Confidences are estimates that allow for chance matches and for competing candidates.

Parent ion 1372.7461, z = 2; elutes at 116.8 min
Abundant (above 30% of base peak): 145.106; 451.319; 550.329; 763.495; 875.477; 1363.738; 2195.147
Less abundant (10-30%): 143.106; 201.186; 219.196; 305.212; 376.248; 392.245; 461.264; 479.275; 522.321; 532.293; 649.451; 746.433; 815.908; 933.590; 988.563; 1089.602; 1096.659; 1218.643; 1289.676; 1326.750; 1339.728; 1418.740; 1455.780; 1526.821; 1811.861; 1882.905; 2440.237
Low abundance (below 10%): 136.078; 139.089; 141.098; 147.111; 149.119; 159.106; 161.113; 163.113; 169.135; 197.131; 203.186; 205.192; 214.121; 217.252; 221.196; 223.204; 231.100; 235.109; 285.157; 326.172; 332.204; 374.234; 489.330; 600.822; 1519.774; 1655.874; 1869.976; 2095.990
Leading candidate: [iTRAQ8plex]-SSAPVELTEAETEYAVNVVK[iTRAQ8plex] 0.99
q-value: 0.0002
Neutral mass: 2743.478 Da
Assignments: imm. Y (136.078) | tag ion (305.212) | b_1 (392.245) | y_1 (451.319) | b_2-H2O (461.264) | b_2 (479.275) | a_3 (522.321) | b_3-H2O (532.293) | y_3 (649.451) | b_5 (746.433) | y_4 (763.495) | b_6 (875.477) | y_6 (933.590) | b_7 (988.563) | b_8 (1089.602) | y_7 (1096.659) | b_9 (1218.643) | b_10 (1289.676) | y_9 (1326.750) | p-H2O++ (1363.738) | b_11 (1418.740) | y_10 (1455.780) | b_12 (1519.774) | y_11 (1526.821) | y_12 (1655.874) | b_14 (1811.861) | y_14 (1869.976) | b_15 (1882.905) | b_17 (2095.990) | y_17 (2195.147)

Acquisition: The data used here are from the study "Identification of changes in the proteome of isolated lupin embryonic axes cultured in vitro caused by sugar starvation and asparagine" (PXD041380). The study covers Lupinus albus and Lupinus mutabilis. Recorded for this sample: material: embryonic axes; time: 96 h in vitro culture; medium: Heller medium. Digest: trypsin. Instrument of acquisition: Q Exactive.